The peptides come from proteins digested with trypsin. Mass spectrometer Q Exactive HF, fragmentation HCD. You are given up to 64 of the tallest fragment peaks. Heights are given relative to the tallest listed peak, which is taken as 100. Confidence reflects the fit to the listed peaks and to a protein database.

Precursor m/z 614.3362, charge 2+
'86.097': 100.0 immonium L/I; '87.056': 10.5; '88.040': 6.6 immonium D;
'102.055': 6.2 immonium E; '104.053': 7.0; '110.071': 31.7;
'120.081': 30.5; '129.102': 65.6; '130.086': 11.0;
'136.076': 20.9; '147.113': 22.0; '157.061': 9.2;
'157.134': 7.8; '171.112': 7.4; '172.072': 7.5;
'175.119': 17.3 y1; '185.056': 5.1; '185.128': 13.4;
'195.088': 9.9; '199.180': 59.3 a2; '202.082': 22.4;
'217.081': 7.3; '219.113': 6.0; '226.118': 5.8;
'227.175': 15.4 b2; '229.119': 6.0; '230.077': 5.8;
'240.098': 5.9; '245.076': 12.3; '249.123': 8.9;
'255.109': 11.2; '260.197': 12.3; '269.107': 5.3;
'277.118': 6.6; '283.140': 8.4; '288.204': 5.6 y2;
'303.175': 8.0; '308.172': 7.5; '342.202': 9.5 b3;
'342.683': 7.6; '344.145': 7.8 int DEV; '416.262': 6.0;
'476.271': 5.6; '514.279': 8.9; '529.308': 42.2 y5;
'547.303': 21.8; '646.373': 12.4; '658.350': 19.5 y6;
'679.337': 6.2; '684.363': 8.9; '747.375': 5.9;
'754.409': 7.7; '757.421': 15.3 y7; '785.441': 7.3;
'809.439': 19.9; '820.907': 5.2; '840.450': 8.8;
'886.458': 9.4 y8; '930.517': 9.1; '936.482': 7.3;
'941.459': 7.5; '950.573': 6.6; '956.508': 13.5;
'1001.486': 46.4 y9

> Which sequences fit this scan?
LIDEVEPGSLR
Match confidence: fairly confident, 90%
Could also be: none found
Probably co-isolated: NGTFYVASELK, charge 2, m/z 614.81; its peaks: y1 147.113, b2 172.072, y2 260.197, y4 476.271, y6 646.373, y7 809.439, y8 956.508